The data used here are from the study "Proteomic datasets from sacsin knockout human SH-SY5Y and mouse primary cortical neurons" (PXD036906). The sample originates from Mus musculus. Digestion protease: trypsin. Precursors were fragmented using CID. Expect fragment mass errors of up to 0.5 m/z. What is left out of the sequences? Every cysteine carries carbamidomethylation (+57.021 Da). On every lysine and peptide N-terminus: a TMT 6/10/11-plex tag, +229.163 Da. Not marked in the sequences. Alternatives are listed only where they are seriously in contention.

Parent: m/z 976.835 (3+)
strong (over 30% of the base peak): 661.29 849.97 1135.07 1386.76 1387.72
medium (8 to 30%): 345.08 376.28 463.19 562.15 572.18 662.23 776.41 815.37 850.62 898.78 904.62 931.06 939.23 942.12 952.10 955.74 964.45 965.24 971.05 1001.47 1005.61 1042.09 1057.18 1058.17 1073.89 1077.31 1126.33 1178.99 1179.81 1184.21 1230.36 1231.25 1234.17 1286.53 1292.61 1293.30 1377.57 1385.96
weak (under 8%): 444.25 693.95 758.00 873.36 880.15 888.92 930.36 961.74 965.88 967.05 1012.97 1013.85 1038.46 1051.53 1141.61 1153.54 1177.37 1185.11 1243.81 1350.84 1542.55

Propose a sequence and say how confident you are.
DVQGWGENDRGVSFTFGADVVSK
Estimated confidence: very high, 99%

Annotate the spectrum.
m/z 345.08: b1
m/z 376.28: y1
m/z 444.25: b2
m/z 463.19: y2
m/z 562.15: y3
m/z 572.18: b3
m/z 661.29: y4
m/z 662.23: y4 13C
m/z 776.41: y5
m/z 815.37: b5 or b13 2+
m/z 849.97: y14 2+
m/z 888.92: b14 2+
m/z 904.62: y7
m/z 930.36: b15-H2O 2+
m/z 939.23: b15 2+
m/z 964.45: y16 2+
m/z 971.05: prec-H2O 3+
m/z 1001.47: b7
m/z 1012.97: b16 2+
m/z 1051.53: y8
m/z 1077.31: b18 2+
m/z 1141.61: y19-H2O 2+
m/z 1178.99: y20 2+
m/z 1184.21: b20 2+
m/z 1230.36: b9
m/z 1231.25: b9 13C
m/z 1292.61: y22 2+
m/z 1386.76: y11

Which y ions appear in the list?
y1, y2, y3, y4, y5, y7, y8, y11, y14, y16, y20 and y22.